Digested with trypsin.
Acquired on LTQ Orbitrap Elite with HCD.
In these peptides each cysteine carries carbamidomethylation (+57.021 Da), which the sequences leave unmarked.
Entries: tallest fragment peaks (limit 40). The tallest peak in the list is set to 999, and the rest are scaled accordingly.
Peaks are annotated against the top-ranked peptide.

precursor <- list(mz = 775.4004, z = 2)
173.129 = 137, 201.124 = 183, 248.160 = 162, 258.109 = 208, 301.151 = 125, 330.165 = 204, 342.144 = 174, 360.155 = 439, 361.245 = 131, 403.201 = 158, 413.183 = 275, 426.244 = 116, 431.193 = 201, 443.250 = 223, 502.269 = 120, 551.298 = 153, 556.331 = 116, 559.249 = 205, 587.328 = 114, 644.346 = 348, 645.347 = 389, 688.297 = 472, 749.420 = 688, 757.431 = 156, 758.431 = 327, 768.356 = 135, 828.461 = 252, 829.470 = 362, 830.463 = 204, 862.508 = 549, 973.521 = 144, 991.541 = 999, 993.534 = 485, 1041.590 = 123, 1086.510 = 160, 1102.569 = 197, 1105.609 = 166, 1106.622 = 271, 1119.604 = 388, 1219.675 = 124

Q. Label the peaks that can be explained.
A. 248.16 [y2] | 361.25 [y3] | 749.42 [y7] | 862.51 [y8] | 991.54 [y9] | 1119.60 [y10] | 360.16 [b3] | 431.19 [b4] | 559.25 [b5] | 688.30 [b6] | 1102.57 [y10-NH3] | 551.30 [y10-H2O++] | 342.14 [b3-H2O] | 413.18 [b4-H2O] | 173.13 [IS-CO internal] | 201.12 [IS internal] | 258.11 [QE internal] | 301.15 [TAQ internal] | 330.17 [EIS internal] | 403.20 [ISAM internal]

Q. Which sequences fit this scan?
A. [Gln->pyro-Glu]-QFTAQEISAMVLTK (prob. 0.99)

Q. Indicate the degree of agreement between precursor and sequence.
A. Theoretical m/z 775.4002; mass error +0.3 ppm.

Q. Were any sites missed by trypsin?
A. Missed sites: 0.

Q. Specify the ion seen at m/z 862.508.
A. The signal at m/z 862.508 is annotated y8: the last 8 residues (ISAMVLTK), charge 1+.

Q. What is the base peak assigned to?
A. Peak at m/z 991.541, assigned y9: the last 9 residues (EISAMVLTK), charge 1+.